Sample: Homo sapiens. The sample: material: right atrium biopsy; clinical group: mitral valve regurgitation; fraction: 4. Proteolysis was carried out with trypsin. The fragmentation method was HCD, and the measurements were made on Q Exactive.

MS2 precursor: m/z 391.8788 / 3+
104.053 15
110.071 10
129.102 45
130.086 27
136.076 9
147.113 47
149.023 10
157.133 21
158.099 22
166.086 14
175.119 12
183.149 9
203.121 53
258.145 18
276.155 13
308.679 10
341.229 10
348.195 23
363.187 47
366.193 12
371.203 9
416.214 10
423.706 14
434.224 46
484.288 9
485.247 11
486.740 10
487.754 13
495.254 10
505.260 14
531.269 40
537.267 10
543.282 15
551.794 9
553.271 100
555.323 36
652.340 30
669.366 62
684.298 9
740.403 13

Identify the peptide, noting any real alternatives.
  ALRVDNAASEK (secure)

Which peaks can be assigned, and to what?
y1-H2O (129.10), y1-NH3 (130.09), y1 (147.11), a2 (157.13), y2-H2O (258.15), y2 (276.16), b3 (341.23), y3 (363.19), int. RVD (371.20), y4-H2O (416.21), y4 (434.22), int. LRVD (484.29), int. RVDN (485.25), y9-NH3++ (486.74), y9++ (495.25), y5 (505.26), y10-NH3++ (543.28), y10++ (551.79), b5 (555.32), b6-NH3 (652.34), b6 (669.37), b7 (740.40)